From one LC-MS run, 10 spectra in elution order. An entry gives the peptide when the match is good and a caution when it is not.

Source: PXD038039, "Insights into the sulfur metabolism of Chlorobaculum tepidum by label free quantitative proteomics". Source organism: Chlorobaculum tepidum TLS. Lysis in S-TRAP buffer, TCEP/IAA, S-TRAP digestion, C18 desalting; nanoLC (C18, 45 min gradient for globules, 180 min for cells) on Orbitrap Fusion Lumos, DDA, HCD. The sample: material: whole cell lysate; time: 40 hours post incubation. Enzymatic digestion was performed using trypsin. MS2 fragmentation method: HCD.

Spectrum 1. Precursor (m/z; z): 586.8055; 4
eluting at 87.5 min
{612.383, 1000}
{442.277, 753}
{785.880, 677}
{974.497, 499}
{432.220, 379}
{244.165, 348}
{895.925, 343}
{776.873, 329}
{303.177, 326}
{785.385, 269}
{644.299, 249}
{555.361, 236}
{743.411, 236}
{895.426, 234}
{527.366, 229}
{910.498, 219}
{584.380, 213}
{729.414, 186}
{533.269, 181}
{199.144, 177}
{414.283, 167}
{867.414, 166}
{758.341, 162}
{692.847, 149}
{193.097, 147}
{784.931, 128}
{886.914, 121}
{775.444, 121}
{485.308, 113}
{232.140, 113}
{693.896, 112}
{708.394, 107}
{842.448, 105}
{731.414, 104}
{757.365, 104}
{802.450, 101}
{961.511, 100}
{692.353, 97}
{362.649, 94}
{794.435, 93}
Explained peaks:
232.140  y2
303.177  y3
432.220  y4
533.269  y5
644.299  y6
758.341  y7
692.353  y13^2
785.385  y15^2
895.426  y17^2
442.277  b4
555.361  b5
612.383  b6
775.444  b7
961.511  b9
743.411  b14^2
776.873  y15-17^2
886.914  y17-17^2
784.931  b15-18^2
842.448  b16-17^2
414.283  a4
527.366  a5
895.925  y17^2+i
Peptide: RLTAIGYGETRPVATNE(-h2o)TEAGR
Probability correct: 55%
Alternatives: RLTAIGYGETRPVAT(-h2o)NETEAGR (25%); another sequence or form (20%)
The peaks do not settle the modification site.
Measured neutral mass: 2343.193 Da

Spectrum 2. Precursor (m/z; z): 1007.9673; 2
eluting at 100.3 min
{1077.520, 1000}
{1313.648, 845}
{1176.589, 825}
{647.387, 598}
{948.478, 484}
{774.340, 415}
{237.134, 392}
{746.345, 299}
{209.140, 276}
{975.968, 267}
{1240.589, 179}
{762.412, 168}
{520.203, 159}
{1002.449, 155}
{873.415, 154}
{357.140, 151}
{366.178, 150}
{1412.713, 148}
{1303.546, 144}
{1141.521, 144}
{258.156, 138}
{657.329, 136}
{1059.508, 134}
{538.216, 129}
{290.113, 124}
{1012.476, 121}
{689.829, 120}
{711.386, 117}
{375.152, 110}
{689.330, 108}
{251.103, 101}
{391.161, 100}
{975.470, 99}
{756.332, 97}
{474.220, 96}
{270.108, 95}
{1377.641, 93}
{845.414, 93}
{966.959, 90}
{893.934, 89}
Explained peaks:
711.386  y5
1012.476  y8
1141.521  y9
1240.589  y10
1377.641  y11
689.330  y11^2
251.103  b2
538.216  b5
774.340  b7
873.415  b8
1002.449  b9
1303.546  b12
258.156  y2-64
647.387  y5-64
762.412  y6-64
948.478  y8-64
1077.520  y9-64
1176.589  y10-64
1313.648  y11-64
657.329  y11-64^2
1412.713  y12-64
290.113  b3-18
391.161  b4-18
520.203  b5-18
756.332  b7-18
746.345  a7
845.414  a8
975.470  precursor-64^2
366.178  int(EVH)
375.152  int(SGTE)
689.829  y11^2+i
975.968  precursor-64^2+i
Peptide: YSGTEVHVEGEDYLIM(ox)R as its M+1 isotope
Probability correct: 90%
Alternatives: none found
Bonds covered: 7 of 16; Measured neutral mass: 2013.920 Da (M+1 peak)

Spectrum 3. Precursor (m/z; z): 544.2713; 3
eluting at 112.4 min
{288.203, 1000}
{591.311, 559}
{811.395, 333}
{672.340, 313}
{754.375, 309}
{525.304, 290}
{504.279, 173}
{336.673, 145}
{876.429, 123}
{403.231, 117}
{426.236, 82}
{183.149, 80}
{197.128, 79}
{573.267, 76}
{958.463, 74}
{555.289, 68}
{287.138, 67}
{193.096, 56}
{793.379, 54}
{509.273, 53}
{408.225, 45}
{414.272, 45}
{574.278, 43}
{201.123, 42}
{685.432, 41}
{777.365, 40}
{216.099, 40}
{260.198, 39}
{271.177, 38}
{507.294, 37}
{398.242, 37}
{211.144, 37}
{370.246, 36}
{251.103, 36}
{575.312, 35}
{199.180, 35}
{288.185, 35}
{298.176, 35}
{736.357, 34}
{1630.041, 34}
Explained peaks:
288.203  y2
403.231  y3
504.279  y4
591.311  y5
754.375  y6
811.395  y7
958.463  y8
197.128  b2
525.304  b5
672.340  b6
876.429  b8
271.177  y2-17
574.278  y5-17
736.357  y6-18
793.379  y7-18
507.294  b5-18
183.149  int(PL-28)
201.123  int(LS)
211.144  int(PL)
216.099  int(SQ)
251.103  int(YS)
298.176  int(PLS)
426.236  int(PLSQ)
573.267  int(PLSQM(ox))
Peptide: VPLSQM(ox)FGYSTDLR as its M+1 isotope
Probability correct: 99%
Alternatives: none found
Bonds covered: 9 of 13; Measured neutral mass: 1629.792 Da (M+1 peak)

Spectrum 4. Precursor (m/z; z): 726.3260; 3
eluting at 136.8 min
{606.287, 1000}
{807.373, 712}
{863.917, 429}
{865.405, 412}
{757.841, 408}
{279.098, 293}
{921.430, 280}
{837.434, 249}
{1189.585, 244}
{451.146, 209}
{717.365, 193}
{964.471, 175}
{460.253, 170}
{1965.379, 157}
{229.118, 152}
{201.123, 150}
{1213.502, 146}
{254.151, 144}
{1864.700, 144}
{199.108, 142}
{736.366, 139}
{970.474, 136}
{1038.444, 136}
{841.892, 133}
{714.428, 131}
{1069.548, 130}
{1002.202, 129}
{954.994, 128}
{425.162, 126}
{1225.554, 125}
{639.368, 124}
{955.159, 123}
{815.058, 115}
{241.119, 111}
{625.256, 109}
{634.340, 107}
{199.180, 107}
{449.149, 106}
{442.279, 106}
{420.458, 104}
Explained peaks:
460.253  y4
736.366  y6
865.405  y7
964.471  y8
1189.585  y11
757.841  y14^2
807.373  y15^2
863.917  y16^2
921.430  y17^2
451.146  b4
1213.502  b12
201.123  int(VT)
229.118  int(DI)
279.098  int(DY)
425.162  int(VTSD(na))
Peptide: GDYDIVTSDPGAVEEFGLDR with a sodium ion in place of a proton (+21.982 Da); the site is not settled
Probability correct: 40%
Alternatives: another sequence or form (60%)
Measured neutral mass: 2175.956 Da

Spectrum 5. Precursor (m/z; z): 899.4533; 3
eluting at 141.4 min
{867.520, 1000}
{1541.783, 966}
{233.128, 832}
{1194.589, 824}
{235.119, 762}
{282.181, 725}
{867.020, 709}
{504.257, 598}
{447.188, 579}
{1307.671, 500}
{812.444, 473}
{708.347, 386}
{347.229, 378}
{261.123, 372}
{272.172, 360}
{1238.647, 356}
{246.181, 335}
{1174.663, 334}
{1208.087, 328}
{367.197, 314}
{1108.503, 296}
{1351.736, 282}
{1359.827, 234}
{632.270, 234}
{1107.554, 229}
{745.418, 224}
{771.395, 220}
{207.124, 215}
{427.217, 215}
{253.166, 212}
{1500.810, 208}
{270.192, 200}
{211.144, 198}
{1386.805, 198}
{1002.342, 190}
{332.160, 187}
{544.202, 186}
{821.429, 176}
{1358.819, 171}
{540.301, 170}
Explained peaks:
367.197  y3
504.257  y4
708.347  y6
821.429  y7
1107.554  y10
1194.589  y11
1307.671  y12
1541.783  y14
771.395  y14^2
1208.087  y22^2
282.181  b3
332.160  int(PYA)
447.188  int(PYAD)
632.270  int(PYADNA)
Peptide: PALPYADNALEPHISANTIGFHYGK
Probability correct: 90%
Alternatives: none found
Bonds covered: 9 of 24; Measured neutral mass: 2695.338 Da

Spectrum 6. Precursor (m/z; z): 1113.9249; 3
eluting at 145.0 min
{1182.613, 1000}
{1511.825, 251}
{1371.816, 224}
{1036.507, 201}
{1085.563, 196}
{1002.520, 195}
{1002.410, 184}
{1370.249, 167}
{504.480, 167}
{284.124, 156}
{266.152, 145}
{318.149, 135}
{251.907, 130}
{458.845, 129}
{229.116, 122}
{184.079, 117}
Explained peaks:
1085.563  y10
1182.613  y11
318.149  b3
266.152  int(PPA)
284.124  int(PAD)
Peptide: VAM(ox)PADWPNNLLIKDHVIIPPANNVEDAKK as its M+1 isotope
Probability correct: 45%
Alternatives: VAM(ox)PADWPNN(deam)LLIKDHVIIPPANNVEDAKK (5%); VAM(ox)PADWPN(deam)NLLIKDHVIIPPANNVEDAKK (5%); another sequence or form (45%)
Either deamidation, or the instrument picked a heavier isotope.
Measured neutral mass: 3338.753 Da (M+1 peak)

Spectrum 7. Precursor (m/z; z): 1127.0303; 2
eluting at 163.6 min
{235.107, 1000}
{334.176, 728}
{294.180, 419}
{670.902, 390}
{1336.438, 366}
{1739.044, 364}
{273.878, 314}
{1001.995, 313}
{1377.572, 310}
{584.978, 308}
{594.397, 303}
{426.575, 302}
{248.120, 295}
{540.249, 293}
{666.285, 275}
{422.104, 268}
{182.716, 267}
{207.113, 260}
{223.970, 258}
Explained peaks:
294.180  y2
540.249  y4
1377.572  y12
235.107  b2
334.176  b3
207.113  a2
Peptide: YAVLSDILGNEDHLGDMDFK as its M+1 isotope
Probability correct: 90%
Alternatives: none found
Bonds covered: 5 of 19; Measured neutral mass: 2252.046 Da (M+1 peak)

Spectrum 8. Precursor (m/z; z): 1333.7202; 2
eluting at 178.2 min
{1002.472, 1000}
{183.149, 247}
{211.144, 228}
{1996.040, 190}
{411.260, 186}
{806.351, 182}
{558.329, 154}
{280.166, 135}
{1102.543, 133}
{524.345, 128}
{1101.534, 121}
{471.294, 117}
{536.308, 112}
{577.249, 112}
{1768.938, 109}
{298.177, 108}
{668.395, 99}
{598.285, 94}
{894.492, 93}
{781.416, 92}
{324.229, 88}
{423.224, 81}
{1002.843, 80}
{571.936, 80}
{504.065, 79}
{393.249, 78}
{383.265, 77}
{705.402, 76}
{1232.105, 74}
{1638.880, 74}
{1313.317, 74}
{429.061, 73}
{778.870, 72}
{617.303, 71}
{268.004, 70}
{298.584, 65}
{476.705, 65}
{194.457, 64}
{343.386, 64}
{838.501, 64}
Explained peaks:
577.249  y5
806.351  y7
1002.472  y9
1101.534  y10
1768.938  y17
298.177  b3
411.260  b4
524.345  b5
280.166  b3-18
393.249  b4-18
383.265  a4
183.149  int(PI-28)
211.144  int(PI)
324.229  int(PII)
423.224  int(PEPV)
471.294  int(PIIF)
536.308  int(PEPVL)
598.285  int(PVTQGD)
1102.543  y10+i
Peptide: ISPIIFPEPVLSSAIVPVTQGDEEK as its M+1 isotope
Probability correct: 85%
Alternatives: another sequence or form (15%)
Bonds covered: 8 of 24; Measured neutral mass: 2665.426 Da (M+1 peak)

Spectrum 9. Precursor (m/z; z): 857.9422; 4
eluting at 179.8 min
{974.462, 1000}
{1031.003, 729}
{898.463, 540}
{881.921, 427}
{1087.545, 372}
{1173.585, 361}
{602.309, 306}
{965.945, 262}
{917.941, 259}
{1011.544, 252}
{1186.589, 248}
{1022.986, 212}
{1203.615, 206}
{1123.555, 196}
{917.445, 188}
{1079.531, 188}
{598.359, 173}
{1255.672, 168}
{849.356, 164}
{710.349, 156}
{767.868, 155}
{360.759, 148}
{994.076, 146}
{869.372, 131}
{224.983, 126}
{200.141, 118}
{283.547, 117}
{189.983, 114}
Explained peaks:
1203.615  y9
602.309  y9^2
710.349  y11^2
881.921  y14^2
917.445  y15^2
974.462  y16^2
1031.003  y17^2
1087.545  y18^2
1173.585  y20^2
598.359  b6
898.463  b9
1011.544  b10
1186.589  y9-17
965.945  y16-17^2
917.941  y15^2+i
Peptide: KLAGDIGENLATAILNATQNSEPEIFEQRER as its M+1 isotope
Probability correct: 90%
Alternatives: none found
Bonds covered: 11 of 30; Measured neutral mass: 3427.740 Da (M+1 peak)

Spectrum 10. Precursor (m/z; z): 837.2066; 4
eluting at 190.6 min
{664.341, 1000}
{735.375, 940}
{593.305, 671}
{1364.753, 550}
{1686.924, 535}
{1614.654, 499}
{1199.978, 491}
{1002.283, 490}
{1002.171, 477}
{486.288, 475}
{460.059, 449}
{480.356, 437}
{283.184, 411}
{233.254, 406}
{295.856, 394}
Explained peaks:
593.305  y5
664.341  y6
735.375  y7
1686.924  y16
Peptide: FSANPTPQFASIIKRPVDLVLDSLAASAPYR as its M+1 isotope
Probability correct: 60%
Alternatives: another sequence or form (40%)
Measured neutral mass: 3344.797 Da (M+1 peak)